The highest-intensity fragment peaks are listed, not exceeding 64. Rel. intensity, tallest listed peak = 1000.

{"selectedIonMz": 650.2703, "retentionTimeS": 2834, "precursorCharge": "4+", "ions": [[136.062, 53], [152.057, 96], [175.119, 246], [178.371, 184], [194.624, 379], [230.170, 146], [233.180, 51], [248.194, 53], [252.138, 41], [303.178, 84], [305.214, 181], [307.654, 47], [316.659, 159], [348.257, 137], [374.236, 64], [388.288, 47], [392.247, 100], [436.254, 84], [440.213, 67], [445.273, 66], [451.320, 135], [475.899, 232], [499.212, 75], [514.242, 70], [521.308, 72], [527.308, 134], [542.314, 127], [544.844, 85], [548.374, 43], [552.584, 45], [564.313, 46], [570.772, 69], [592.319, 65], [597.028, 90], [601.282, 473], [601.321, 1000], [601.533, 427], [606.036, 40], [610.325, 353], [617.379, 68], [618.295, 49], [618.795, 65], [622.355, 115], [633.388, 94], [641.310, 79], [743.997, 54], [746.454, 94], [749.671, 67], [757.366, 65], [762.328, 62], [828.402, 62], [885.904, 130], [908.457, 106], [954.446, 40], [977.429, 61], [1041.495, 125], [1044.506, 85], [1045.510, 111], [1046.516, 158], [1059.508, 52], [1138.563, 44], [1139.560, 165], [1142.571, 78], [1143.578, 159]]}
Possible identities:
1) [TMTpro]-MQNS[Phospho]DDERPQVS[Phospho]DEDGRR - 90%
Mods: a TMTpro tag on the N-terminus, phosphorylation on S4 and phosphorylation on S12 | Elemental formula: C89[13C]7H159N31[15N]2O45P2S | Theoretical neutral mass: 2597.0539 Da | Protein match: RNA polymerase-associated protein LEO1 (Leo1, Q5XJE5) | Protein's organism: Mus musculus | Neutral mass: 2597.052 Da | Residues the ladder does not order: N3-D6, E7-D13, G16-R17
Fragment assignments:
  194.624 y3++
  175.119 y1
  305.214 tag ion
  316.659 y5++
  436.254 b1
  570.772 y10-H3PO4++
  762.328 y12++
  977.429 b6-H3PO4
  307.654 y5-H2O++
  564.313 b2
  252.138 y4++

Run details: The material is from Mus musculus. Conditions of this sample: material: pancreas tissue; extract: phosphopeptide enrichment (Fe-NTA). Proteolysis: trypsin. The instrument in this experiment was Orbitrap Fusion Lumos; ions were fragmented by HCD.